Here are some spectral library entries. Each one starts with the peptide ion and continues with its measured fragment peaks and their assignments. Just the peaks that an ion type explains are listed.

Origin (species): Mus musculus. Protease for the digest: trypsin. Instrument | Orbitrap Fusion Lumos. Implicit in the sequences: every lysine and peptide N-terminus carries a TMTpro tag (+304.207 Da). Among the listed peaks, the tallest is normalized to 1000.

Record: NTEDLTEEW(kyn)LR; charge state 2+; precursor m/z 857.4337
    Mz=112.0867 | height=54 | annotation=imm(R-NH3)
    Mz=158.0922 | height=141 | annotation=y1-NH3
    Mz=175.1184 | height=544 | annotation=y1
    Mz=271.1762 | height=140 | annotation=y2-NH3
    Mz=288.2015 | height=286 | annotation=y2
    Mz=305.2133 | height=193 | annotation=cleaved tag
    Mz=419.2557 | height=261 | annotation=b1
    Mz=478.2746 | height=265 | annotation=y3
    Mz=520.3034 | height=154 | annotation=b2
    Mz=607.3165 | height=347 | annotation=y4
    Mz=649.3438 | height=119 | annotation=b3
    Mz=736.3620 | height=124 | annotation=y5
    Mz=764.3725 | height=530 | annotation=b4
    Mz=950.4904 | height=1000 | annotation=y7
    Mz=978.4989 | height=138 | annotation=b6
    Mz=1065.5103 | height=108 | annotation=y8
    Mz=1107.5375 | height=110 | annotation=b7
Confidence: very likely, 90%

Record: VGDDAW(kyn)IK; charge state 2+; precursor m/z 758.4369
    Mz=305.2137 | height=608 | annotation=cleaved tag
    Mz=376.2873 | height=305 | annotation=a1
    Mz=404.2823 | height=785 | annotation=b1
    Mz=451.3192 | height=1000 | annotation=y1
    Mz=564.4032 | height=399 | annotation=y2
    Mz=576.3295 | height=563 | annotation=b3
    Mz=691.3574 | height=814 | annotation=b4
    Mz=754.4730 | height=182 | annotation=y3
    Mz=762.3878 | height=143 | annotation=b5
    Mz=825.5134 | height=490 | annotation=y4
    Mz=924.4719 | height=356 | annotation=a6
    Mz=940.5411 | height=238 | annotation=y5
    Mz=952.4644 | height=652 | annotation=b6
    Mz=1037.5544 | height=198 | annotation=y6-H2O
    Mz=1065.5521 | height=319 | annotation=b7
    Mz=1112.5859 | height=643 | annotation=y7
Confidence: very likely, 90%

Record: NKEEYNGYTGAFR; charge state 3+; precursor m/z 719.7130
    Mz=120.0805 | height=307 | annotation=imm(F)
    Mz=136.0755 | height=247 | annotation=imm(Y)
    Mz=175.1184 | height=1000 | annotation=y1
    Mz=305.1608 | height=238 | annotation=y2-NH3
    Mz=305.2135 | height=906 | annotation=cleaved tag
    Mz=419.2558 | height=252 | annotation=b1
    Mz=551.2935 | height=189 | annotation=y5
    Mz=693.8786 | height=240 | annotation=b6²⁺
    Mz=771.3772 | height=356 | annotation=y7
    Mz=885.4172 | height=329 | annotation=y8
    Mz=1048.4734 | height=345 | annotation=y9
    Mz=1109.6414 | height=305 | annotation=b4
    Mz=1177.5239 | height=272 | annotation=y10
Confidence: near certain, 99%